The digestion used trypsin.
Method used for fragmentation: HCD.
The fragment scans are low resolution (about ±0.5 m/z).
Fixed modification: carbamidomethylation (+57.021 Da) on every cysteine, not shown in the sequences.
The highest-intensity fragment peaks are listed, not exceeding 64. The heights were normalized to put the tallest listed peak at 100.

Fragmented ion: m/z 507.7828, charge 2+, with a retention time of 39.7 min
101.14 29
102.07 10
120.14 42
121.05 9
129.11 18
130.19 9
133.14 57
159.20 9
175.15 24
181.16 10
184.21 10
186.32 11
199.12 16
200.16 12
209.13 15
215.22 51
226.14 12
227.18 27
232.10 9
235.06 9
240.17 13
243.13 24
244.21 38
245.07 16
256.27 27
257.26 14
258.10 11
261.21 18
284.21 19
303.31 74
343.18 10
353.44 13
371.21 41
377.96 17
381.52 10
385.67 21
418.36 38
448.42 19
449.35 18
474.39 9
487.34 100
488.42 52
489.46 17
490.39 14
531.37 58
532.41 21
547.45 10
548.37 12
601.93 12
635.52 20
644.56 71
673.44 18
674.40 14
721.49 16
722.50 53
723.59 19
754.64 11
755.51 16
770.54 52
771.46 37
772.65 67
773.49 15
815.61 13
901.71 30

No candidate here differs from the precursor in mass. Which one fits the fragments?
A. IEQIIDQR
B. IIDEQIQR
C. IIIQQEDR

A = IEQIIDQR. Match counts for b and y ions: 9 for A, 5 for B and 4 for C.

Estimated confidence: confident, 99%
Interpreted peaks: 175.15 = y(1) +R; 303.31 = y(2) +Q; 418.36 = y(3) +D; 531.37 = y(4) +I; 644.56 = y(5) +I; 772.65 = y(6) +Q; 901.71 = y(7) +E; 243.13 = b(2) +IE; 371.21 = b(3) +Q; 755.51 = y(6)-NH3; 353.44 = b(3)-H2O; 215.22 = a(2); 343.18 = a(3); 532.41 = y(4) M+1; 773.49 = y(6) M+1